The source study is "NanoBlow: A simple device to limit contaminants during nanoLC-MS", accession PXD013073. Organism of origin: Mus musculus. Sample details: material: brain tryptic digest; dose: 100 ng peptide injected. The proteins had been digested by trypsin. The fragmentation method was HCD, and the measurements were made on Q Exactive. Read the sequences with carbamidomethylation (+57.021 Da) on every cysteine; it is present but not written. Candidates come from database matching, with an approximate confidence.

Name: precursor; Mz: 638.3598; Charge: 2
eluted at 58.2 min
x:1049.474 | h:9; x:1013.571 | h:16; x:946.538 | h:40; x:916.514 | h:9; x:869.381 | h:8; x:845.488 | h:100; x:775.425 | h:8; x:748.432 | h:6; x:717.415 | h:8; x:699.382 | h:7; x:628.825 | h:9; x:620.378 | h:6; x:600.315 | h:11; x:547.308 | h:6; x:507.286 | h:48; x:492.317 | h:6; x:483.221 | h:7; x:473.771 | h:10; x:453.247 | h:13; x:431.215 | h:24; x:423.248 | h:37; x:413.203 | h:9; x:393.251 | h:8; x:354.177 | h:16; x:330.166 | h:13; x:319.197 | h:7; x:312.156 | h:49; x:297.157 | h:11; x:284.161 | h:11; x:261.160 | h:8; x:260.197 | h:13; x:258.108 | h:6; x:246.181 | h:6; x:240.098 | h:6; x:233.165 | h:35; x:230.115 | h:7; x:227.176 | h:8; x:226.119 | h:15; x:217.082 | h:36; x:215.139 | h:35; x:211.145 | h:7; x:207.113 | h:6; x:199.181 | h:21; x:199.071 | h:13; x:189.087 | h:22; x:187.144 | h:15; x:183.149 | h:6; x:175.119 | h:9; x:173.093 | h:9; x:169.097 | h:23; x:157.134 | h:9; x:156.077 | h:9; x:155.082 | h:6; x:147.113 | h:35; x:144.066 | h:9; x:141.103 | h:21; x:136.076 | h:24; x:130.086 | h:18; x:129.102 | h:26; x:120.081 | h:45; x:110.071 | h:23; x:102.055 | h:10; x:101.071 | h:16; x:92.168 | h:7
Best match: DTITPQQVFVK (0.99)
Modifications: none | Monoisotopic mass: 1274.6871 Da | Share of listed intensity explained: 59% | Cleavages seen: 9 of 10 | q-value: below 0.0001 | Protein match: Isoform Alpha of Protein PALS2 (Pals2, Q9JLB0-2) | Protein positions: 210-220 | Species: Mus musculus | Precursor neutral mass: 1274.705 Da
Ions assigned: y7 845.488, b3-H2O 312.156, immonium F 120.081, y8 946.538, y7²⁺ 423.248, b2 217.082, internal-TI 215.139, y1 147.113, y1-H2O 129.102, b4 431.215, a2 189.087, y1-NH3 130.086, internal-PQQ 354.177, immonium Q 101.071, internal-PQ 226.119, internal-TI-CO 187.144, b3 330.166, b2-H2O 199.071, internal-PQQV 453.247, internal-PQQVF 600.315, y8²⁺ 473.771, b4-H2O 413.203, y3 393.251, internal-PQQVFV 699.382, y6 748.432, y4 492.317, y5 620.378, y2 246.181